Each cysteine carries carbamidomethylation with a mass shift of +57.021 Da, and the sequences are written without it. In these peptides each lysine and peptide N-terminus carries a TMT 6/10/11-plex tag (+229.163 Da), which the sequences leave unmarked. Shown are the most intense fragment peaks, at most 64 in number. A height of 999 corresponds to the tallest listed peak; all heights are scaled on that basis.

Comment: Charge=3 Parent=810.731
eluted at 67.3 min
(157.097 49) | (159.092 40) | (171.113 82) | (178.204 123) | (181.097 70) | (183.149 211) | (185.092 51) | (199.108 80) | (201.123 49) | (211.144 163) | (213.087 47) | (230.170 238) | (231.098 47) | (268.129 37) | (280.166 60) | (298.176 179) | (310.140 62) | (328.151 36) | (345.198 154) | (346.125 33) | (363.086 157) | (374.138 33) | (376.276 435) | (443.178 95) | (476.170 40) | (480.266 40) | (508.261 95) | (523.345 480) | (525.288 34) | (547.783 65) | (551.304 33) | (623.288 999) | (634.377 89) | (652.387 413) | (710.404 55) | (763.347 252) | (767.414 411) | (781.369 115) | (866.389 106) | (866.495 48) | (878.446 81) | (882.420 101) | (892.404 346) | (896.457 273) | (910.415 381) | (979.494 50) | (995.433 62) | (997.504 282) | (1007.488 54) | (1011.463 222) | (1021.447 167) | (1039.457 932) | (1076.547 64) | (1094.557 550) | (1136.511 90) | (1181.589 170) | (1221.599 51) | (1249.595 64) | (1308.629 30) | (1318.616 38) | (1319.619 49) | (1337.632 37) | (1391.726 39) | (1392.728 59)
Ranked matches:
  DYDWTEPLSPTEDEFK 99%
PTMs: only the fixed ones | Calculated monoisotopic mass: 2429.1680 Da | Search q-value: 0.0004 | Taxon: Mus musculus | Precursor neutral mass: 2429.171 Da
Fragment assignments: b3 = 623.288; b6 = 1039.457; y7 = 1094.557; y2 = 523.345; y1 = 376.276; y3 = 652.387; y4 = 767.414; b5 = 910.415; b5-H2O = 892.404; y6 = 997.504; y5 = 896.457; cleaved tag = 230.170; a6 = 1011.463; internal-PL-CO = 183.149; internal-PLS = 298.176; y8 = 1181.589; b6-H2O = 1021.447; internal-PL = 211.144; b1 = 345.198; a5 = 882.420; b2 = 508.261; internal-PTED = 443.178; b7 = 1136.511; y3-H2O = 634.377; internal-PT-CO = 171.113; y5-H2O = 878.446; internal-PT = 199.108; internal-PT-H2O = 181.097; y7(2+) = 547.783; y7-H2O = 1076.547; b8 = 1249.595; internal-TEP-H2O = 310.140; internal-PLS-H2O = 280.166; y10 13C = 1392.728; internal-SP = 185.092; a8 = 1221.599; y6-H2O = 979.494; b9-H2O 13C = 1319.619; internal-SP-CO = 157.097; internal-LS = 201.123; internal-TE = 231.098; internal-TE-H2O = 213.087; a2 = 480.266; immonium W = 159.092; y10 = 1391.726; b9-H2O = 1318.616; internal-TEP = 328.151; internal-TED = 346.125

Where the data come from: Sample source (organism): Mus musculus. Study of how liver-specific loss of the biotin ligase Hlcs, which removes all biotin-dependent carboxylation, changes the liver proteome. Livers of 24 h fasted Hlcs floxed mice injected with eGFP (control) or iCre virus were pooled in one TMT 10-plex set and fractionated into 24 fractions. Recorded for this sample: run type: fraction series; material: liver; genotype: Hlcs floxed; time: 24 h fasted; tmt mix: eGFP-injected control and iCre-injected Hlcs liver knockout; fraction: 19. The proteins were cleaved with trypsin. Fragment spectra were generated by HCD and measured on Orbitrap Fusion Lumos.